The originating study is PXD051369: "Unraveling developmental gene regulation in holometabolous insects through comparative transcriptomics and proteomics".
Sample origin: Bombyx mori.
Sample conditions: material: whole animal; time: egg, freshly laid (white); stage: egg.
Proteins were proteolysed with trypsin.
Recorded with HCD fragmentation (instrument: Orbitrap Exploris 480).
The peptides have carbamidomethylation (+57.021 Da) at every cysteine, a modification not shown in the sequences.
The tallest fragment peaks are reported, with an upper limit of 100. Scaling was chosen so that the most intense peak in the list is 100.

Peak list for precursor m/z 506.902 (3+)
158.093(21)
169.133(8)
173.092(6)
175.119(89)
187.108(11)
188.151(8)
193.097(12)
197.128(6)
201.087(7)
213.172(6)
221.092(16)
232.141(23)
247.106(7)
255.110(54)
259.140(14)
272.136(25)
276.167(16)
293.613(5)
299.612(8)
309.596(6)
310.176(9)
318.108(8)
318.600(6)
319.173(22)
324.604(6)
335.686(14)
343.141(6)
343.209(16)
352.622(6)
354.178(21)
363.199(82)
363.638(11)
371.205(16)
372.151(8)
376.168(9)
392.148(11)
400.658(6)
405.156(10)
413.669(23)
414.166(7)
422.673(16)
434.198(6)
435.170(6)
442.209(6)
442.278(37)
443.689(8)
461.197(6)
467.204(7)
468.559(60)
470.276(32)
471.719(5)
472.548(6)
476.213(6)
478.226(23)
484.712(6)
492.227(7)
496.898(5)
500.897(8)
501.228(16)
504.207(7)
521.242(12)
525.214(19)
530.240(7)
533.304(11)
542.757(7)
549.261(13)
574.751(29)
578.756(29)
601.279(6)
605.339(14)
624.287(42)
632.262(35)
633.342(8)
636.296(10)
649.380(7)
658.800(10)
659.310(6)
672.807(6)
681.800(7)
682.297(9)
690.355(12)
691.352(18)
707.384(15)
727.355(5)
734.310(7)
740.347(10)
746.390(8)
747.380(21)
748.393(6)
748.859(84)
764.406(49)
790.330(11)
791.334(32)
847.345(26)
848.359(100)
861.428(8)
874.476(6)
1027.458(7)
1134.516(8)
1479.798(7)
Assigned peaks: -
Plausible peptides: unassigned
Neutral mass: 1517.684 Da